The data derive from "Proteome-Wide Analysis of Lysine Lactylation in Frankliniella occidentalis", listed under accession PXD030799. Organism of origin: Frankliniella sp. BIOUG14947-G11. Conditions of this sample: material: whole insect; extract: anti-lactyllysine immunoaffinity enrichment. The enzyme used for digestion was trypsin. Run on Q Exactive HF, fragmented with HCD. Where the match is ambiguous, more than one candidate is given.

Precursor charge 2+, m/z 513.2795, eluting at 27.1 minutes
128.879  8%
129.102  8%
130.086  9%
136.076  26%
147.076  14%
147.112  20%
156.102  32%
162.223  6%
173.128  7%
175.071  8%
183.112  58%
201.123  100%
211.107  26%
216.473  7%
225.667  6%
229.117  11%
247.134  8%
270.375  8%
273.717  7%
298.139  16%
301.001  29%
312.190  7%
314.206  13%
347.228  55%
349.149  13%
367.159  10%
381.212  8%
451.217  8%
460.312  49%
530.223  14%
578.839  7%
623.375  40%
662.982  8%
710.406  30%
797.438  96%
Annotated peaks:
ion	m/z
y1 +K	147.112
y2 +K[Lactyl]	347.228
y3 +I	460.312
y4 +Y	623.375
y4²⁺	312.190
y5 +S	710.406
y6 +S	797.438
b2 +EV	229.117
y1-H2O	129.102
y1-NH3	130.086
b2-H2O	211.107
b3-H2O	298.139
a2	201.123
int SS-CO	147.076
int SS	175.071
int IK[Lactyl]	314.206
int SSYI	451.217
imm. Y	136.076
Best match: EVSSYIK[Lactyl]K (90%)
Calculated mass: 1024.5441 Da | Precursor error: +0.4 ppm | Share of listed intensity explained: 69% | Backbone bonds with an ion: 6 of 7 | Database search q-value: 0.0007 | Precursor neutral mass: 1024.544 Da